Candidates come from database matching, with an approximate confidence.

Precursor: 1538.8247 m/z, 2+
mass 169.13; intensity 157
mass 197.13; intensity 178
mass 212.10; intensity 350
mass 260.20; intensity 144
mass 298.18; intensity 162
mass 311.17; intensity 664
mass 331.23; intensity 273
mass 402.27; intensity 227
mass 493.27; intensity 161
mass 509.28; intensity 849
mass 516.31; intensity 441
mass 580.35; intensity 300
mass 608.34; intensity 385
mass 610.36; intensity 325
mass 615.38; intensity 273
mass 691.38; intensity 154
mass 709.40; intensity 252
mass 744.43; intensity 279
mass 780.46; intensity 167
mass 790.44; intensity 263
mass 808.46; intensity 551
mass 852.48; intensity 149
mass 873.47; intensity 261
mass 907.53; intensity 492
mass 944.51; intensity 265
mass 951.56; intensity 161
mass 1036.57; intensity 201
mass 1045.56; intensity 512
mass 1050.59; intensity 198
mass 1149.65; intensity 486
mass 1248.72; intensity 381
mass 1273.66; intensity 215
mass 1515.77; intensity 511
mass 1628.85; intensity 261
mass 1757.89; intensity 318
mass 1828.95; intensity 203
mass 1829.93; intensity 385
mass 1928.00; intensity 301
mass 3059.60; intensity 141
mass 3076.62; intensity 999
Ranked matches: not identified

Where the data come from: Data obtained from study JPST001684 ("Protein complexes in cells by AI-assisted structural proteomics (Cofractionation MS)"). Biological source: Bacillus subtilis subsp. subtilis str. 168. Conditions of this sample: strain: 168. The proteins were cleaved with trypsin. The instrument was Q Exactive.